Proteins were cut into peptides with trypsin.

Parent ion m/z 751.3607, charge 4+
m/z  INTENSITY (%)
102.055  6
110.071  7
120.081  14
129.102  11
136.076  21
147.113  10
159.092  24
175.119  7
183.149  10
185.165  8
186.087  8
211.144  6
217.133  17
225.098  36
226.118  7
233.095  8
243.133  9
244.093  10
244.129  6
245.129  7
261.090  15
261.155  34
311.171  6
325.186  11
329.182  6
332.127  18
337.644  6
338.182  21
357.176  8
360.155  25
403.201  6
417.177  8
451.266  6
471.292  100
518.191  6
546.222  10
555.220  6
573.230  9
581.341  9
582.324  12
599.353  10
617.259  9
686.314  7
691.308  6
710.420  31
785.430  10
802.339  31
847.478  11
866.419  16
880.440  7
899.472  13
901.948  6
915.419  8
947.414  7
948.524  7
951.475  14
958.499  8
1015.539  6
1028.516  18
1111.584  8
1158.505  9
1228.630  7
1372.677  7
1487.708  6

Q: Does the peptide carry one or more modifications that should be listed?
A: No, none.

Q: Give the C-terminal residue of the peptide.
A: That is lysine (K).

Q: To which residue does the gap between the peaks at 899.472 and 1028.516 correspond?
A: The gap is 129.044, which matches glutamate (E), residue mass 129.043.

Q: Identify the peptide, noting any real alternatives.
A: MEAVDAGQIEGGLPFDGSSIENWQPINK - 0.99

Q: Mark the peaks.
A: imm. E 102.055; imm. F 120.081; y_1-H2O 129.102; y_1 147.113; imm. W 159.092; internal-LP-CO 183.149; internal-GQ 186.087; internal-LP 211.144; internal-PF-CO 217.133; internal-QP 226.118; a_2 233.095; internal-IE 243.133; internal-EN 244.093; y_2-NH3 244.129; internal-PF 245.129; b_2 261.090; y_2 261.155; internal-PIN 325.186; b_3 332.127; internal-IEN 357.176; internal-PFD 360.155; internal-PFDG 417.177; y_4 471.292; b_5 546.222; y_5-NH3 582.324; y_5 599.353; b_6 617.259; y_6 785.430; b_8 802.339; y_15²⁺ 866.419; y_7 899.472; b_9 915.419; y_17²⁺ 951.475; y_8 1028.516; b_12 1158.505; y_10 1228.630; y_12 1372.677; y_13 1487.708